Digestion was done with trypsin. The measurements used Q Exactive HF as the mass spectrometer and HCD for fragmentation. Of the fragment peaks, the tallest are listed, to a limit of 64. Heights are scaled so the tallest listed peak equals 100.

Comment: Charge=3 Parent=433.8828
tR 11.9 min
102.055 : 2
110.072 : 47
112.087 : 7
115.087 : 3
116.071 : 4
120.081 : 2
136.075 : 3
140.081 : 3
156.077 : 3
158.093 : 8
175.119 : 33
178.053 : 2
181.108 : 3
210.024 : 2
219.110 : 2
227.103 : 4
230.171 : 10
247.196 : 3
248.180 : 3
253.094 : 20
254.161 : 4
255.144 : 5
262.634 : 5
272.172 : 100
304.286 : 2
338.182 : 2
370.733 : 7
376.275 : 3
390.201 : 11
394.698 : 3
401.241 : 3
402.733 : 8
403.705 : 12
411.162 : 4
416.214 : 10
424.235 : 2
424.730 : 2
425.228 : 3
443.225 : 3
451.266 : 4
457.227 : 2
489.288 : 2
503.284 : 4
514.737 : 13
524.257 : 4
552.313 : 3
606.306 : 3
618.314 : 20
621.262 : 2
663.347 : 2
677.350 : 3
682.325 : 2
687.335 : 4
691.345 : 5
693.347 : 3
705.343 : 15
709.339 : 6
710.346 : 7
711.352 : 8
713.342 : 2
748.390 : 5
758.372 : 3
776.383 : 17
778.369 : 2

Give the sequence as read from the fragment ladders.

The neutral mass calculated from the precursor m/z 433.8828 and charge 3+ is 1298.627 Da.

Start at 19.018 (water plus a proton) and follow the y series from the C-terminus:
y1 175.119: +156.101 = R
y2 272.172: +97.053 = P
y4 524.257: +252.085 = perhaps D + H (order unknown)
y6 682.325: +158.068 = perhaps A + S, or G + T (order unknown)
Spacing between the final y ion and MH+: 617.31 = an unassigned stretch

Series: b; read from: N-terminus; start: a proton (1.007):
b1 390.201: +389.194 = C(+57.02) with the terminal +229.16
b2 503.284: +113.083 = L/I
b3 618.314: +115.030 = D
b4 705.343: +87.029 = S
b5 776.383: +71.040 = A

These singly charged ions give only part of the sequence: [+229.1629]-C[+57.0215]LDSA[252.085]PR. L is written for L/I.

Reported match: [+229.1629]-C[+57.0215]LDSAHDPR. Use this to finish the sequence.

HD accounts for the 252.085 gap (calc. 252.086).
The peptide's calculated mass is 1298.624 Da.

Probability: 0.99
Matched peaks: 110.072 = Imm-H | 112.087 = Imm-R-NH3 | 158.093 = y1-NH3 | 175.119 = y1 | 230.171 = cleaved tag | 253.094 = internal-HD | 254.161 = y2-H2O | 255.144 = y2-NH3 | 262.634 = y4(2+) | 272.172 = y2 | 390.201 = b1 | 411.162 = internal-DSAH | 457.227 = b6(2+) | 503.284 = b2 | 514.737 = b7(2+) | 524.257 = y4 | 618.314 = b3 | 677.350 = a4 | 682.325 = y6 | 687.335 = b4-H2O | 705.343 = b4 | 748.390 = a5 | 758.372 = b5-H2O | 776.383 = b5